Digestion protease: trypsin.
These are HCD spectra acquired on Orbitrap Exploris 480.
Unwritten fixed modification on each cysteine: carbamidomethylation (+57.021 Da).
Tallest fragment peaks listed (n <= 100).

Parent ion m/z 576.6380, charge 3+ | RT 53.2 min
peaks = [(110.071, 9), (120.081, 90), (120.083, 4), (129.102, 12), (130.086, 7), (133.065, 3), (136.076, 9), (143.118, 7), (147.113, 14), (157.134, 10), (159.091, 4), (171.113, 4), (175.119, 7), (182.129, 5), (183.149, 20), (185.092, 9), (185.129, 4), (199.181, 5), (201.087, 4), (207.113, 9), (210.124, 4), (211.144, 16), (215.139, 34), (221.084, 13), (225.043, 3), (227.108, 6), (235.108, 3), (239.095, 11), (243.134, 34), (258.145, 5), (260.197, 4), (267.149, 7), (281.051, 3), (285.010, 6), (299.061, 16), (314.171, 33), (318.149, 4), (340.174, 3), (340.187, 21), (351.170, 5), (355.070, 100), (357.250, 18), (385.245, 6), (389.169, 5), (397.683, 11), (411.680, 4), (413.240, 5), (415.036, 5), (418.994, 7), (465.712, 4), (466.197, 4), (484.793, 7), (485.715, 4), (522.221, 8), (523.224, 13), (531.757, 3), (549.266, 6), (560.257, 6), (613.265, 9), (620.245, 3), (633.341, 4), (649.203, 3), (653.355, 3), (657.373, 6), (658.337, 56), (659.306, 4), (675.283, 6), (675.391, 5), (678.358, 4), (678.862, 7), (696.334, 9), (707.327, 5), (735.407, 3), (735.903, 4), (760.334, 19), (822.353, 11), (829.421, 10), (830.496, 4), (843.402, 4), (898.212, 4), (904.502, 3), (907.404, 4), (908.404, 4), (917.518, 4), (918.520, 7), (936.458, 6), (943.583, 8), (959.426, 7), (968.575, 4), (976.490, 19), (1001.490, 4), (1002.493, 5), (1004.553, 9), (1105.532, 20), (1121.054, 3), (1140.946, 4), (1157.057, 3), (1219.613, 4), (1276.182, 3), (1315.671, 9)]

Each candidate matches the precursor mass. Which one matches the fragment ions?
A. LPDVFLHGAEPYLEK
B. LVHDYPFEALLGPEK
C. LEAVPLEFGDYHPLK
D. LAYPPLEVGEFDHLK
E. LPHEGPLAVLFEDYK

Select C (LEAVPLEFGDYHPLK). Matched b and y ions: 2 for A, 3 for B, 12 for C, 3 for D and 2 for E.

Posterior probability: 0.99
Fragment ions:
147.113  y1
260.197  y2
357.250  y3
657.373  y5
829.421  y7
976.490  y8
1105.532  y9
1315.671  y11
658.337  y11++
243.134  b2
314.171  b3
413.240  b4
129.102  y1-H2O
130.086  y1-NH3
215.139  a2
385.245  a4
340.187  int. PLE
659.306  int. PLEFGD
110.071  imm. H
120.081  imm. F
136.076  imm. Y